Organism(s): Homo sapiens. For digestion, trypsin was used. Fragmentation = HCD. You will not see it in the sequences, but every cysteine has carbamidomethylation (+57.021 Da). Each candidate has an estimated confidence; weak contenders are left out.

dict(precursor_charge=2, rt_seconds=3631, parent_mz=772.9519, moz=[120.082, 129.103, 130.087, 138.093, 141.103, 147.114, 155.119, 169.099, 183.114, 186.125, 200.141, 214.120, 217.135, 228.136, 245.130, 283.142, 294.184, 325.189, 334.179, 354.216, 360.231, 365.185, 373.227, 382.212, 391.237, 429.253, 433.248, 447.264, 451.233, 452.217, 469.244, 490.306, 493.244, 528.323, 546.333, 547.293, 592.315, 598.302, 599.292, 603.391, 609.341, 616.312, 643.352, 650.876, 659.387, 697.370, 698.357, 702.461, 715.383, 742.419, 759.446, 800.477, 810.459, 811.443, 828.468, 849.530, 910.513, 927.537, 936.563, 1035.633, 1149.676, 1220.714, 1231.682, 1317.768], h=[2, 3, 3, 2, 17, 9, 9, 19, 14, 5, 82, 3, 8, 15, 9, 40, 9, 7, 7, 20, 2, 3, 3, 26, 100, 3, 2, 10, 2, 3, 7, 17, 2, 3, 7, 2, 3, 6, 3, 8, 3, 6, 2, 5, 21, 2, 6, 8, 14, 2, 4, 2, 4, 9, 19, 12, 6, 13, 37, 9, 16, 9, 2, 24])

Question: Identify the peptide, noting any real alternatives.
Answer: NLPANVSFVLVPFK
Match confidence: secure, 99%

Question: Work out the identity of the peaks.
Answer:
- 120.082: immonium F
- 129.103: y1-H2O
- 130.087: y1-NH3
- 141.103: internal PA-CO
- 147.114: y1
- 169.099: internal PA
- 186.125: internal NV-CO
- 200.141: a2
- 214.120: internal NV
- 217.135: internal PF-CO
- 228.136: b2
- 245.130: internal PF
- 283.142: internal PAN
- 294.184: y2
- 325.189: b3
- 334.179: internal VSF
- 360.231: internal FVL
- 373.227: y3-H2O
- 382.212: internal PANV
- 391.237: y3
- 433.248: internal VSFV
- 447.264: internal SFVL
- 469.244: internal PANVS
- 490.306: y4
- 493.244: b5-NH3
- 592.315: b6-NH3
- 603.391: y5
- 609.341: b6
- 616.312: internal PANVSF
- 650.876: y12-NH3++
- 659.387: y12++
- 702.461: y6
- 849.530: y7
- 936.563: y8
- 1035.633: y9
- 1149.676: y10
- 1220.714: y11
- 1317.768: y12

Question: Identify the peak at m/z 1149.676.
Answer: The ion observed at m/z 1149.676 is y10. It represents the last 10 residues (NVSFVLVPFK), charge 1+.